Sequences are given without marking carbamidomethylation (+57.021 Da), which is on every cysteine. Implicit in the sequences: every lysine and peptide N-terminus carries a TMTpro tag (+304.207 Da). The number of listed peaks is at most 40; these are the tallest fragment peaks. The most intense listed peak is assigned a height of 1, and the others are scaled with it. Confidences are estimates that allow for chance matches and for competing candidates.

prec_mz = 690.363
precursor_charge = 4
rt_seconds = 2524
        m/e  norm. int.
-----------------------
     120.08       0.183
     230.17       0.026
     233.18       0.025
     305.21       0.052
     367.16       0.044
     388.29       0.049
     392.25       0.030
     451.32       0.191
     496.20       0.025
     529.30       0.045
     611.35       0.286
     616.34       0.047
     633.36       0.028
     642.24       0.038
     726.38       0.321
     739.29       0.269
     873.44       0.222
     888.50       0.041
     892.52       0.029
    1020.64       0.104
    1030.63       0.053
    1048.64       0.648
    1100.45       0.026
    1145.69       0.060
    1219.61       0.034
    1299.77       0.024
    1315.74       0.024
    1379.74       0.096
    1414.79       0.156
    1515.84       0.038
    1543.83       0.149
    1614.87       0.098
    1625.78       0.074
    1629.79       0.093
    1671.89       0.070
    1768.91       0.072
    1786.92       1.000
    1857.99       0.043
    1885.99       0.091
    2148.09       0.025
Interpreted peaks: {"451.32": "y1", "611.35": "y2", "726.38": "y3", "873.44": "y4", "392.25": "b1", "529.30": "b2", "616.34": "b3", "1048.64": "b4", "1145.69": "b5", "1299.77": "b7", "1414.79": "b8", "1543.83": "b9", "1614.87": "b10", "1671.89": "b11", "1786.92": "b12", "1885.99": "b13", "2148.09": "b15", "1030.63": "b4-H2O", "1768.91": "b12-H2O", "1020.64": "a4", "1515.84": "a9", "1857.99": "a13", "367.16": "internal-PPGD", "496.20": "internal-PPGDE", "120.08": "imm(F)", "305.21": "whole tag"}
Peptide call: SHSKPPGDEAGDVFDCK 0.99
Formula: C101[13C]21H191N25[15N]6O38S | Calculated monoisotopic mass: 2757.4214 Da | Intensity explained: 83% | Cleavages seen: 15 of 16 | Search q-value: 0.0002 | Observed mass: 2757.423 Da | Order taken from the database: P6-G7

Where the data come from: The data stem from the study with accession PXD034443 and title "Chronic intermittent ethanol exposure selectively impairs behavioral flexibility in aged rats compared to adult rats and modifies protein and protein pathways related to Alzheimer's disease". Material from Rattus norvegicus was analysed. Sample conditions: material: hippocampus; time: aged (70 weeks old at start); tmt mix: ethanol gavage and water gavage rats; fraction: 22. The sample was digested using trypsin. The spectra were recorded on Q Exactive HF.